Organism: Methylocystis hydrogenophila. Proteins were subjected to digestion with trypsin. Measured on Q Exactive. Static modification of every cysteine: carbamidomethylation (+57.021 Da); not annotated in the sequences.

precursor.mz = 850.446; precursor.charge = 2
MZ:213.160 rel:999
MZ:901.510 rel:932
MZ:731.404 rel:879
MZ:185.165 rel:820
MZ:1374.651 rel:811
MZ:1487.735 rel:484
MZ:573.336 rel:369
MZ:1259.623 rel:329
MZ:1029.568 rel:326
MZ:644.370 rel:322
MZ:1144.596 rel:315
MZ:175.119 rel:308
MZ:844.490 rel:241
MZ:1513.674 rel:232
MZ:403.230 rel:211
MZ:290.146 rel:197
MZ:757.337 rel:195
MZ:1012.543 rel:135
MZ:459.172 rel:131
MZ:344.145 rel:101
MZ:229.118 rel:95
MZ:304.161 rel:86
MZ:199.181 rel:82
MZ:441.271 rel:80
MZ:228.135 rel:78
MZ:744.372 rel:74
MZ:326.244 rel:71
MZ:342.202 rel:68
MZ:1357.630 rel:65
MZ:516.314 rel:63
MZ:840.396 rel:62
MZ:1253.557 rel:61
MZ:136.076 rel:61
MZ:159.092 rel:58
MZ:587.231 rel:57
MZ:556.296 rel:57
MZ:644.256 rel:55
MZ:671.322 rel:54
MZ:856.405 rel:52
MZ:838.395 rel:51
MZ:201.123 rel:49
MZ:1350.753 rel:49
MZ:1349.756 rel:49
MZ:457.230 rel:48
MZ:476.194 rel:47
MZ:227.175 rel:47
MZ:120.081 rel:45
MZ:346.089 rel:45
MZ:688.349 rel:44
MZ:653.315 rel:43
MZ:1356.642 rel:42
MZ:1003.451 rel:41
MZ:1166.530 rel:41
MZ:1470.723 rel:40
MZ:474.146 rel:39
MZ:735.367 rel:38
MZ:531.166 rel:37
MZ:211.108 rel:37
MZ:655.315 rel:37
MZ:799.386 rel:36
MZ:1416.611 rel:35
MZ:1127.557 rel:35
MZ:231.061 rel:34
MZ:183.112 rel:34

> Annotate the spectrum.
175.12 is y1 | 183.11 is int LS-18 | 185.17 is a2 | 199.18 is int LL-28 | 201.12 is int LS | 213.16 is b2 | 227.18 is int LL | 229.12 is int LD | 231.06 is int DD | 290.15 is y2 | 326.24 is b3 | 342.20 is int LLD | 344.15 is int LDD | 346.09 is int DDD | 403.23 is y3 | 441.27 is b4 | 457.23 is int LLDD | 459.17 is int LDDD | 474.15 is int DDDQ | 516.31 is y4 | 556.30 is b5 | 573.34 is y5 | 644.37 is y6 | 653.32 is b6-18 | 671.32 is b6 | 731.40 is y7 | 735.37 is y14-18^2 | 744.37 is y14^2 | 799.39 is b7 | 838.40 is b8-18 | 844.49 is y8 | 856.41 is b8 | 901.51 is y9 | 1012.54 is y10-17 | 1029.57 is y10 | 1127.56 is b11 | 1144.60 is y11 | 1259.62 is y12 | 1356.64 is y13-18 | 1357.63 is y13-17 | 1374.65 is y13 | 1487.74 is y14

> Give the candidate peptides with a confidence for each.
VLLDDDQGLSAGLIDR
Assignment confidence: 0.99

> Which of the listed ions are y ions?
y1, y2, y3, y4, y5, y6, y7, y8, y9, y10, y11, y12, y13 and y14.